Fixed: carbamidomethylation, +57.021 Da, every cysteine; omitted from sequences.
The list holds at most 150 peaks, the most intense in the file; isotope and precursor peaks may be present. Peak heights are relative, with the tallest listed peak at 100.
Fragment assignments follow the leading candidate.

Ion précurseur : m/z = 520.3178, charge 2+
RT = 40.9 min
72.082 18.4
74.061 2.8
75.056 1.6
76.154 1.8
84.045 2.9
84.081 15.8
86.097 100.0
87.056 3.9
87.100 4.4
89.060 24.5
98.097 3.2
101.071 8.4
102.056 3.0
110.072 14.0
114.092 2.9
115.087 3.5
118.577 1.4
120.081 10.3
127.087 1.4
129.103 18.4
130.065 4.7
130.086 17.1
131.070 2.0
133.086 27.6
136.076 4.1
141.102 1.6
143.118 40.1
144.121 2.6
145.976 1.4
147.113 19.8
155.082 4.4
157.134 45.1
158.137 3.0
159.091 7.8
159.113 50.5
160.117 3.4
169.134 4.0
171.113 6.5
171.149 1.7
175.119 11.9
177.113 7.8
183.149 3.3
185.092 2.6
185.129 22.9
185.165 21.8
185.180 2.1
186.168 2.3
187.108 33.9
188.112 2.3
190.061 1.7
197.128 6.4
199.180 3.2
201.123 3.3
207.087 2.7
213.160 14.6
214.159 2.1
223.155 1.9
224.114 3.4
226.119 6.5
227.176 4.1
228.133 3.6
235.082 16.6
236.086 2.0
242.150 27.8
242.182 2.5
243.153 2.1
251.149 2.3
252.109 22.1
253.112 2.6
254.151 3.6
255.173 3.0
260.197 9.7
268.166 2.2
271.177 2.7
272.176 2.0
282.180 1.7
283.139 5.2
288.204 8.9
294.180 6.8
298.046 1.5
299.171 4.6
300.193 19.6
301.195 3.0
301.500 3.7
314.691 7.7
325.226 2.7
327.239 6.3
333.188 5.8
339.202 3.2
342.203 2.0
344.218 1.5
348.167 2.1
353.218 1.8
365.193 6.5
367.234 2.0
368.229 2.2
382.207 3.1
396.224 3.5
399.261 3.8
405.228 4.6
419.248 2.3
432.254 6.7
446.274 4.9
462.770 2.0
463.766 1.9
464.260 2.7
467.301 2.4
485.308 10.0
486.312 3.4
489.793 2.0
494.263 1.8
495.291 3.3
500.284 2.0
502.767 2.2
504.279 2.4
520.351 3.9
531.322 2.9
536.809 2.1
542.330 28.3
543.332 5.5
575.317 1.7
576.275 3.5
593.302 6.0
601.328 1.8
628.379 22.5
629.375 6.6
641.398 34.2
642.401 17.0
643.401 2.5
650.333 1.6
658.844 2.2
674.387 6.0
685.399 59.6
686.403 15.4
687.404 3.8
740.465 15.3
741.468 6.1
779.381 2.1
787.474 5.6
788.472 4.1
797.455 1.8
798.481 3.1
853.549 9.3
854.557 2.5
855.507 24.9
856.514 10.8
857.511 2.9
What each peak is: 72.08 = imm V | 74.06 = imm T | 86.10 = imm L/I | 87.10 = imm L/I iso1 | 157.13 = a2 | 158.14 = a2 iso1 | 175.12 = y1 | 185.13 = b2 | 228.13 = int(GIG) | 242.15 = b3 | 243.15 = b3 iso1 | 254.15 = int(GPV) | 268.17 = int(IGP) | 314.69 = y6(2+) | 333.19 = y3 | 353.22 = int(GPVV) | 367.23 = int(IGPV) | 419.25 = y9-18(2+) | 432.25 = y4 | 531.32 = y5 | 628.38 = y6 | 685.40 = y7 | 686.40 = y7 iso1 | 687.40 = y7 iso2 | 798.48 = y8 | 855.51 = y9 | 856.51 = y9 iso1 | 857.51 = y9 iso2
Matches: {"ALGIGPVVGTR": "confident"}
Modified residues: none; Chemical formula: C46H82N14O13; Mass error: +2.4 ppm; Cleavages seen: 8 of 10; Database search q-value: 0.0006; Organism: Streptomyces peucetius; Stretches of unproven order: A1-L2, G9-T10
Likely also present: SVIVVGPQLK [z=2] - 147.11 = y1 | 187.11 = b2 | 260.20 = y2 | 300.19 = b3 | 399.26 = b4 | 485.31 = y4 | 542.33 = y5 | 641.40 = y6 | 740.47 = y7 | 853.55 = y8

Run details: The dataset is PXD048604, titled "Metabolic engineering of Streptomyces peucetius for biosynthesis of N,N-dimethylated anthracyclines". Source species: Streptomyces peucetius subsp. caesius. Enzymatic digestion was performed using trypsin. Acquisition: HCD on Q Exactive HF.